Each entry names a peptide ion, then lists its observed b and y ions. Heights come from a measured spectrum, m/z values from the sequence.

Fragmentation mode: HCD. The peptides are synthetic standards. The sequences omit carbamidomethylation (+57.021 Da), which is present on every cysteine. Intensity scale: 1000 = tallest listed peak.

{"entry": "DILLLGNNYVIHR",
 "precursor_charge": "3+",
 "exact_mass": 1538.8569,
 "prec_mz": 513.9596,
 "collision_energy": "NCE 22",
 "msms": [[175.119, 20, "y1"], [229.118, 350, "b2"], [312.178, 30, "y2"], [342.202, 210, "b3"], [425.262, 40, "y3"], [455.286, 100, "b4"], [458.243, 20, "y7 2+"], [486.754, 350, "y8 2+"], [524.330, 40, "y4"], [543.296, 600, "y9 2+"], [568.370, 30, "b5"], [599.838, 560, "y10 2+"], [656.380, 1000, "y11 2+"], [687.394, 10, "y5"], [972.501, 30, "y8"]]}

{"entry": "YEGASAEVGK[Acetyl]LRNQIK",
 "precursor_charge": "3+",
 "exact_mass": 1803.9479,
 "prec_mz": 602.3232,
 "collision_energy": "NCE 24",
 "msms": [[293.113, 160, "b2"], [350.135, 30, "b3"], [421.172, 20, "b4"], [499.809, 10, "y8 2+"], [549.343, 20, "y9 2+"], [613.864, 30, "y10 2+"], [649.383, 60, "y11 2+"], [692.899, 190, "y12 2+"], [728.418, 50, "y13 2+"], [756.928, 1000, "y14 2+"], [773.386, 20, "b14 2+"], [821.450, 160, "y15 2+"]]}

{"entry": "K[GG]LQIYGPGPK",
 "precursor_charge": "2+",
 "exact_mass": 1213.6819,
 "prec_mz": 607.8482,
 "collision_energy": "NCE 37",
 "msms": [[147.113, 40, "y1"], [228.134, 20, "y5 2+"], [244.166, 310, "y2"], [301.187, 140, "y3"], [356.229, 170, "b2"], [398.240, 820, "y4"], [455.261, 1000, "y5"], [484.288, 210, "b3"], [597.372, 50, "b4"], [618.325, 1000, "y6"], [731.409, 650, "y7"], [760.435, 20, "b5"], [817.457, 20, "b6"], [859.467, 950, "y8"], [972.551, 490, "y9"]]}

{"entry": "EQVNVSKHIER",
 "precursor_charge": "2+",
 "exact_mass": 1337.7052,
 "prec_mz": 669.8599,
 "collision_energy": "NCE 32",
 "msms": [[175.119, 412, "y1"], [258.108, 577, "b2"], [304.162, 188, "y2"], [357.177, 118, "b3"], [385.219, 35, "y6 2+"], [417.246, 200, "y3"], [434.754, 47, "y7 2+"], [471.220, 106, "b4"], [491.775, 259, "y8 2+"], [541.309, 447, "y9 2+"], [554.305, 471, "y4"], [570.288, 82, "b5"], [605.339, 94, "y10 2+"], [682.399, 212, "y5"], [769.432, 1000, "y6"], [868.500, 329, "y7"], [982.543, 741, "y8"], [1081.611, 447, "y9"], [1164.601, 106, "b10"]]}

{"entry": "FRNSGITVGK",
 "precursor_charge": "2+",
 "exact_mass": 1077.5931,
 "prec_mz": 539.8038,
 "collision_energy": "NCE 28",
 "msms": [[147.113, 320, "y1"], [204.134, 1000, "y2"], [303.203, 260, "y3"], [338.182, 20, "b6 2+"], [388.706, 110, "b7 2+"], [404.250, 230, "y4"], [466.751, 30, "b9 2+"], [562.273, 70, "b5"], [661.388, 30, "y7"], [675.357, 330, "b6"], [775.431, 90, "y8"], [776.405, 700, "b7"], [875.473, 810, "b8"], [932.495, 490, "b9"]]}

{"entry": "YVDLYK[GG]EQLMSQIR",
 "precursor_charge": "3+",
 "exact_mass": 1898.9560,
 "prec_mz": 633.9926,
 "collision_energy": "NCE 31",
 "msms": [[175.119, 100, "y1"], [263.139, 230, "b2"], [288.203, 60, "y2"], [317.671, 10, "y5 2+"], [378.166, 250, "b3"], [416.262, 80, "y3"], [491.250, 60, "b4"], [503.294, 450, "y4"], [623.832, 170, "y9 2+"], [634.334, 1000, "y5"], [654.313, 30, "b5"], [705.364, 230, "y10 2+"], [747.418, 340, "y6"], [761.906, 40, "y11 2+"], [819.419, 110, "y12 2+"], [868.954, 20, "y13 2+"], [875.477, 230, "y7"], [896.451, 10, "b6"], [1004.519, 360, "y8"], [1025.494, 20, "b7"], [1153.552, 20, "b8"], [1246.657, 70, "y9"], [1409.721, 20, "y10"]]}

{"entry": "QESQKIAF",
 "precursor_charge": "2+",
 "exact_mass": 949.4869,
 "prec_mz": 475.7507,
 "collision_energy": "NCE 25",
 "msms": [[166.086, 1000, "y1"], [237.123, 540, "y2"], [258.108, 170, "b2"], [345.140, 40, "b3"], [347.200, 140, "y6 2+"], [350.207, 30, "y3"], [393.211, 110, "b7 2+"], [473.199, 30, "b4"], [478.302, 200, "y4"], [601.294, 60, "b5"], [606.361, 60, "y5"], [693.393, 520, "y6"], [714.378, 130, "b6"], [785.415, 160, "b7"]]}

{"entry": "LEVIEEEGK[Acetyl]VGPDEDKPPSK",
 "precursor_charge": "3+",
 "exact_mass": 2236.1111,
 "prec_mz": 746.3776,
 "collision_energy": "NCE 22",
 "msms": [[243.134, 400, "b2"], [342.202, 230, "b3"], [428.250, 30, "y4"], [455.286, 40, "b4"], [506.751, 30, "y9 2+"], [535.262, 90, "y10 2+"], [556.345, 10, "y5"], [584.329, 30, "b5"], [584.808, 40, "b10 2+"], [669.849, 10, "y12 2+"], [698.359, 100, "y13 2+"], [762.881, 80, "y14 2+"], [827.402, 210, "y15 2+"], [842.414, 10, "b7"], [891.923, 630, "y16 2+"], [948.465, 640, "y17 2+"], [998.000, 1000, "y18 2+"], [1012.495, 20, "y9"], [1062.521, 110, "y19 2+"], [1069.541, 50, "b9"], [1168.584, 40, "y11"]]}

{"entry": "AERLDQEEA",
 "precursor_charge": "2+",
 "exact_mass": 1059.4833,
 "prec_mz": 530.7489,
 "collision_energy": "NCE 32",
 "msms": [[201.087, 640, "b2"], [219.098, 70, "y2"], [293.153, 30, "b5 2+"], [348.140, 10, "y3"], [357.188, 230, "b3"], [421.704, 130, "b7 2+"], [470.272, 100, "b4"], [486.225, 40, "b8 2+"], [585.299, 540, "b5"], [713.358, 630, "b6"], [842.400, 1000, "b7"], [860.411, 30, "y7"], [971.443, 150, "b8"]]}

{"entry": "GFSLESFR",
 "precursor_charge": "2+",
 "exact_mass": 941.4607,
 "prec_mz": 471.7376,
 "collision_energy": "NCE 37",
 "msms": [[175.119, 350, "y1"], [205.097, 360, "b2"], [292.129, 140, "b3"], [322.187, 90, "y2"], [409.219, 570, "y3"], [538.262, 860, "y4"], [651.346, 370, "y5"], [738.378, 1000, "y6"]]}

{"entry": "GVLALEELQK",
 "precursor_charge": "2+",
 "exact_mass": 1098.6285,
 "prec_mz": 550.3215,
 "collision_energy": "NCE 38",
 "msms": [[147.113, 210, "y1"], [157.097, 820, "b2"], [270.181, 1000, "b3"], [275.171, 500, "y2"], [341.218, 210, "b4"], [388.255, 510, "y3"], [454.302, 10, "b5"], [517.298, 390, "y4"], [646.341, 460, "y5"], [759.425, 660, "y6"], [830.462, 680, "y7"], [943.546, 190, "y8"]]}

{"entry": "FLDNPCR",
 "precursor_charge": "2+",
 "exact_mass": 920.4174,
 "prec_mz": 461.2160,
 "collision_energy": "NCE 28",
 "msms": [[175.119, 40, "y1"], [261.160, 170, "b2"], [335.150, 10, "y2"], [376.187, 50, "b3"], [387.682, 20, "y6 2+"], [432.202, 260, "y3"], [490.230, 10, "b4"], [546.245, 310, "y4"], [661.272, 1000, "y5"], [774.356, 190, "y6"]]}

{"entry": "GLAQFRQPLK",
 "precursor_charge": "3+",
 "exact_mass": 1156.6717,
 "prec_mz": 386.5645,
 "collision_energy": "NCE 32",
 "msms": [[147.113, 708, "y1"], [171.113, 415, "b2"], [260.197, 108, "y2"], [357.250, 292, "y3"], [394.742, 138, "y6 2+"], [458.772, 200, "y7 2+"], [494.290, 1000, "y8 2+"], [641.409, 246, "y5"], [788.478, 800, "y6"], [916.536, 46, "y7"]]}